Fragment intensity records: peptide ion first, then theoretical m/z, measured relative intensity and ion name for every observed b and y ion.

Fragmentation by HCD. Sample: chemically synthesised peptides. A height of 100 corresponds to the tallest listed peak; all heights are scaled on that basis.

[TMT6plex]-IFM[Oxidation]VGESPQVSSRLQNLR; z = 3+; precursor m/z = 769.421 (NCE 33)
175.1190 ; intensité 67 y1
343.2543 ; intensité 100 b1
490.3227 ; intensité 33 b2
637.3581 ; intensité 17 b3
649.3704 ; intensité 33 y11(2+)
692.8864 ; intensité 83 y12(2+)
736.4265 ; intensité 17 b4
785.9185 ; intensité 33 y14(2+)
835.4526 ; intensité 17 y15(2+)
922.4905 ; intensité 17 b6
1009.5226 ; intensité 17 b7

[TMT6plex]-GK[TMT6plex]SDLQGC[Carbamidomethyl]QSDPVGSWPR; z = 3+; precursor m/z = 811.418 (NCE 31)
175.1190 ; intensité 5 y1
272.1717 ; intensité 8 y2
287.1917 ; intensité 1 b1
366.2444 ; intensité 1 b3(2+)
399.7165 ; intensité 3 y7(2+)
423.7579 ; intensité 58 b4(2+)
458.2510 ; intensité 3 y3
480.2999 ; intensité 8 b5(2+)
544.3292 ; intensité 21 b6(2+)
572.8400 ; intensité 8 b7(2+)
602.3045 ; intensité 7 y5
652.8553 ; intensité 12 b8(2+)
701.3729 ; intensité 2 y6
716.8846 ; intensité 15 b9(2+)
760.4006 ; intensité 8 b10(2+)
798.4257 ; intensité 96 y7
817.9141 ; intensité 100 b11(2+)
846.5085 ; intensité 6 b4
913.4526 ; intensité 5 y8
915.9747 ; intensité 4 b13(2+)
944.4854 ; intensité 2 b14(2+)
959.5926 ; intensité 3 b5
988.0014 ; intensité 4 b15(2+)
1000.4847 ; intensité 9 y9
1087.6511 ; intensité 5 b6
1128.5432 ; intensité 6 y10
1129.5674 ; intensité 9 b17(2+)
1144.6726 ; intensité 1 b7
1288.5739 ; intensité 2 y11
1304.7032 ; intensité 2 b8
1345.5953 ; intensité 9 y12
1473.6539 ; intensité 1 y13
1586.7380 ; intensité 7 y14
1634.8208 ; intensité 1 b11

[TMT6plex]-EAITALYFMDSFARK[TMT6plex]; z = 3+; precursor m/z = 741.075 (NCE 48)
302.2106 ; intensité 2 y3(2+)
359.2128 ; intensité 93 b1
376.2757 ; intensité 62 y1
419.2608 ; intensité 34 y5(2+)
430.2499 ; intensité 100 b2
476.7743 ; intensité 1 y6(2+)
532.3768 ; intensité 3 y2
542.2946 ; intensité 1 y7(2+)
543.3340 ; intensité 53 b3
603.4139 ; intensité 2 y3
615.8287 ; intensité 1 y8(2+)
644.3817 ; intensité 57 b4
715.4188 ; intensité 65 b5
750.4824 ; intensité 2 y4
828.5028 ; intensité 29 b6
837.5144 ; intensité 22 y5
952.5413 ; intensité 4 y6
991.5662 ; intensité 5 b7
1083.5818 ; intensité 5 y7
1230.6503 ; intensité 4 y8
1393.7136 ; intensité 3 y9
1506.7976 ; intensité 2 y10

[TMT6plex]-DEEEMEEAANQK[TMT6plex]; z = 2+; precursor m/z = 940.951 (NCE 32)
345.1971 ; intensité 78 b1
376.2757 ; intensité 86 y1
474.2397 ; intensité 59 b2
504.3343 ; intensité 56 y2
575.2922 ; intensité 18 y8(2+)
603.2823 ; intensité 65 b3
618.3773 ; intensité 78 y3
689.4144 ; intensité 66 y4
704.3348 ; intensité 26 y10(2+)
732.3250 ; intensité 100 b4
760.4515 ; intensité 79 y5
863.3654 ; intensité 63 b5
889.4941 ; intensité 63 y6
992.4080 ; intensité 85 b6
1018.5367 ; intensité 48 y7
1121.4506 ; intensité 93 b7
1149.5771 ; intensité 52 y8
1192.4877 ; intensité 73 b8
1263.5248 ; intensité 54 b9
1278.6198 ; intensité 35 y9
1377.5677 ; intensité 33 b10
1407.6624 ; intensité 26 y10
1505.6263 ; intensité 24 b11
1536.7050 ; intensité 26 y11

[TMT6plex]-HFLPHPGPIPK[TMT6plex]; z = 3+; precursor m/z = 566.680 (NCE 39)
237.1679 ; intensité 4 y2(2+)
257.6524 ; intensité 3 b2(2+)
314.1944 ; intensité 5 b3(2+)
362.7208 ; intensité 2 b4(2+)
367.2291 ; intensité 17 b1
376.2757 ; intensité 9 y1
419.2734 ; intensité 5 y6(2+)
431.2503 ; intensité 5 b5(2+)
473.3285 ; intensité 100 y2
508.2874 ; intensité 2 b7(2+)
514.2975 ; intensité 26 b2
586.4125 ; intensité 3 y3
627.3816 ; intensité 39 b3
683.4653 ; intensité 5 y4
724.4344 ; intensité 2 b4
740.4868 ; intensité 6 y5
837.5396 ; intensité 6 y6
861.4933 ; intensité 8 b5

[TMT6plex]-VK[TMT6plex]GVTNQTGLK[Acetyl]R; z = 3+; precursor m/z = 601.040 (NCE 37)
175.1190 ; intensité 100 y1
329.2386 ; intensité 33 b1
343.7519 ; intensité 21 b2(2+)
345.2245 ; intensité 13 y2
372.2626 ; intensité 43 b3(2+)
421.7968 ; intensité 62 b4(2+)
472.3207 ; intensité 47 b5(2+)
515.3300 ; intensité 51 y4
529.3422 ; intensité 51 b6(2+)
593.3714 ; intensité 66 b7(2+)
616.3777 ; intensité 43 y5
643.8953 ; intensité 31 b8(2+)
672.4060 ; intensité 98 b9(2+)
686.4965 ; intensité 7 b2
728.9481 ; intensité 43 b10(2+)
736.9410 ; intensité 66 y11(2+)
743.5180 ; intensité 12 b3
744.4363 ; intensité 28 y6
814.0008 ; intensité 39 b11(2+)
858.4792 ; intensité 29 y7
959.5269 ; intensité 41 y8
1057.6770 ; intensité 7 b6
1058.5953 ; intensité 6 y9
1115.6167 ; intensité 23 y10

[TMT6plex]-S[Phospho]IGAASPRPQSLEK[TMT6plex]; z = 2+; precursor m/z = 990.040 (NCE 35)
376.2757 ; intensité 100 y1
397.1686 ; intensité 11 b1
505.3183 ; intensité 22 y2
567.2741 ; intensité 3 b3
592.3535 ; intensité 28 y8(2+)
618.4024 ; intensité 13 y3
635.8694 ; intensité 10 y9(2+)
638.3112 ; intensité 5 b4
671.3880 ; intensité 10 y10(2+)
705.4344 ; intensité 13 y4
706.9066 ; intensité 7 y11(2+)
709.3483 ; intensité 4 b5
735.4173 ; intensité 24 y12(2+)
791.9594 ; intensité 43 y13(2+)
802.4058 ; intensité 11 b13(2+)
930.5458 ; intensité 52 y6
1183.6996 ; intensité 22 y8
1270.7317 ; intensité 6 y9
1341.7688 ; intensité 7 y10
1469.8274 ; intensité 17 y12
1582.9114 ; intensité 8 y13

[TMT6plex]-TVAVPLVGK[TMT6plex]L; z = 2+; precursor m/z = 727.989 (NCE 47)
331.2179 ; intensité 76 b1
430.2863 ; intensité 79 b2
489.3598 ; intensité 7 y2
501.3234 ; intensité 100 b3
546.3813 ; intensité 21 y3
600.3918 ; intensité 24 b4
645.4497 ; intensité 11 y4
697.4446 ; intensité 2 b5
758.5338 ; intensité 3 y5
810.5287 ; intensité 2 b6
855.5865 ; intensité 15 y6
954.6549 ; intensité 1 y7

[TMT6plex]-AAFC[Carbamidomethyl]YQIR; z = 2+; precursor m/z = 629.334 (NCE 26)
175.1190 ; intensité 100 y1
288.2030 ; intensité 9 y2
301.2073 ; intensité 55 b1
372.2444 ; intensité 33 b2
519.3129 ; intensité 28 b3
679.3435 ; intensité 64 b4
739.3556 ; intensité 20 y5
842.4068 ; intensité 46 b5
886.4240 ; intensité 34 y6
957.4611 ; intensité 54 y7
970.4654 ; intensité 72 b6
1083.5494 ; intensité 49 b7

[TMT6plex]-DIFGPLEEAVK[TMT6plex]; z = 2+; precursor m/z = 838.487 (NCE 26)
345.1971 ; intensité 72 b1
376.2757 ; intensité 98 y1
458.2812 ; intensité 100 b2
459.2789 ; intensité 7 y6(2+)
475.3441 ; intensité 27 y2
507.8053 ; intensité 2 y7(2+)
536.3160 ; intensité 2 y8(2+)
546.3813 ; intensité 51 y3
605.3496 ; intensité 94 b3
609.8502 ; intensité 3 y9(2+)
662.3711 ; intensité 64 b4
666.3923 ; intensité 4 y10(2+)
675.4238 ; intensité 42 y4
759.4238 ; intensité 7 b5
804.4664 ; intensité 20 y5
872.5079 ; intensité 18 b6
917.5505 ; intensité 4 y6
1001.5505 ; intensité 31 b7
1014.6033 ; intensité 58 y7
1071.6248 ; intensité 86 y8
1130.5931 ; intensité 30 b8
1201.6302 ; intensité 21 b9
1218.6931 ; intensité 67 y9
1300.6986 ; intensité 42 b10
1331.7772 ; intensité 29 y10